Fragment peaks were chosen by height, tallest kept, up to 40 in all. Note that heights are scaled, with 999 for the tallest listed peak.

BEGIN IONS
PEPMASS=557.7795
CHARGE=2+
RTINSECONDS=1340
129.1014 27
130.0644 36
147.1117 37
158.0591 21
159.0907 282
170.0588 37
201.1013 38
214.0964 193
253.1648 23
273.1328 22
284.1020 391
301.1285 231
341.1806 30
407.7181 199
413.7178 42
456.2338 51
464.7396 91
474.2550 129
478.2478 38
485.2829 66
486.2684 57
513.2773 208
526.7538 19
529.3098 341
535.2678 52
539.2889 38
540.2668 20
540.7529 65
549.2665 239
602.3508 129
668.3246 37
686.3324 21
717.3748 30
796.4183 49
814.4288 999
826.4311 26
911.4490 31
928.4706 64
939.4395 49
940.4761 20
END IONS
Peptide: WNPDKPTEK, probability 0.99
PTMs: none | Calculated mass: 1113.5455 Da | Intensity explained: 67% | Backbone bonds with an ion: 6 of 8 | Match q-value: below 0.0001
Interpreted peaks: 147.1117 (y1) | 474.2550 (y4) | 602.3508 (y5) | 717.3748 (y6) | 814.4288 (y7) | 407.7181 (y7²⁺) | 928.4706 (y8) | 464.7396 (y8²⁺) | 301.1285 (b2) | 129.1014 (y1-H2O) | 796.4183 (y7-H2O) | 911.4490 (y8-NH3) | 284.1020 (b2-NH3) | 273.1328 (a2) | 549.2665 (prec-NH3²⁺) | 341.1806 (int PDK) | 668.3246 (int PDKPTE) | 159.0907 (imm(W))

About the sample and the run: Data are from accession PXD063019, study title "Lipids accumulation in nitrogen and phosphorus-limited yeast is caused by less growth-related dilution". The study covers Yarrowia lipolytica and Rhodotorula toruloides. Experimental condition: strain: IFO0880; material: cells; method: label-free data-dependent acquisition, Orbitrap Fusion Lumos. Enzymatic digestion was performed using trypsin. Fragmentation: HCD.